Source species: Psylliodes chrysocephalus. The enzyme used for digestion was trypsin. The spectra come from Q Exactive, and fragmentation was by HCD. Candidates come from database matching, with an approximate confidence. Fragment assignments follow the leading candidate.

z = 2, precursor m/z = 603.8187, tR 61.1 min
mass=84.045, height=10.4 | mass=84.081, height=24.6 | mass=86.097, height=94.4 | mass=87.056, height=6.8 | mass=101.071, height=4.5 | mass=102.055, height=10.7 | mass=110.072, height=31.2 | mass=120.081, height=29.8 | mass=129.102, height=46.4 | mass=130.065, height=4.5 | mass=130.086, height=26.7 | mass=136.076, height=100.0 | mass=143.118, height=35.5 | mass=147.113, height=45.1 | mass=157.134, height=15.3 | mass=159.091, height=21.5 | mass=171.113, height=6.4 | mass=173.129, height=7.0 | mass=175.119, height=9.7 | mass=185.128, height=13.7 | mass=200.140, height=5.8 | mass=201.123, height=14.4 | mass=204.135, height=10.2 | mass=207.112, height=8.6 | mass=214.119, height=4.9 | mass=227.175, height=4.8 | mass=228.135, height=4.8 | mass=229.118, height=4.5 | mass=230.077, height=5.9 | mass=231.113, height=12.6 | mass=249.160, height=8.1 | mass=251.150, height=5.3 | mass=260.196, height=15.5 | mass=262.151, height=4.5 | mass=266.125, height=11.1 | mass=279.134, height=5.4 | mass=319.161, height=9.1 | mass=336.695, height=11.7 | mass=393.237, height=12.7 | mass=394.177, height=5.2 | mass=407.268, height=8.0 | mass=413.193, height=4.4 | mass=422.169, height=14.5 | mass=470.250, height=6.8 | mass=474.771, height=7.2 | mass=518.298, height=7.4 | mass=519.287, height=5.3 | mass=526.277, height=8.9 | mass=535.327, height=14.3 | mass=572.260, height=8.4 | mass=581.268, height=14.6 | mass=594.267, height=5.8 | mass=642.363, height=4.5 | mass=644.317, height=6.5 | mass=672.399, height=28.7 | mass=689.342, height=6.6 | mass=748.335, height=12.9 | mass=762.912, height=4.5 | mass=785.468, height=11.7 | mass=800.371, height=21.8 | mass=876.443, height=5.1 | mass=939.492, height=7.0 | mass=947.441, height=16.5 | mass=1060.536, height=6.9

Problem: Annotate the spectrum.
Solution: 84.045 a1, 84.081 imm. K-NH3, 86.097 imm. L/I, 101.071 imm. Q, 110.072 imm. H, 120.081 imm. F, 129.102 y1-H2O, 130.086 y1-NH3, 136.076 imm. Y, 147.113 y1, 231.113 a2, 251.150 LH internal, 260.196 y2, 266.125 HQ internal, 336.695 y5++, 393.237 y6++, 394.177 a3, 407.268 y3, 413.193 HQF internal, 422.169 b3, 474.771 y7++, 518.298 y4-NH3, 526.277 LHQF internal, 535.327 y4, 785.468 y6, 800.371 b6, 947.441 b7, 1060.536 b8

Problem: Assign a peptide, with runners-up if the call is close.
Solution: (-17.03)-QFYLHQFLK
Posterior probability: 99%
Close rivals: none close

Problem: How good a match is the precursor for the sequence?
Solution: A theoretical m/z of 603.8189 puts the error at -0.4 ppm.

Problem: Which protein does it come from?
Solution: alpha-glucosidase (PSYICH_LOCUS1132, A0A9P0G5P4), residues 181 to 189.

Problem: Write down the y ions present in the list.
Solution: y1, y2, y3, y4, y5, y6 and y7.

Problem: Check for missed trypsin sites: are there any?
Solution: No missed cleavages.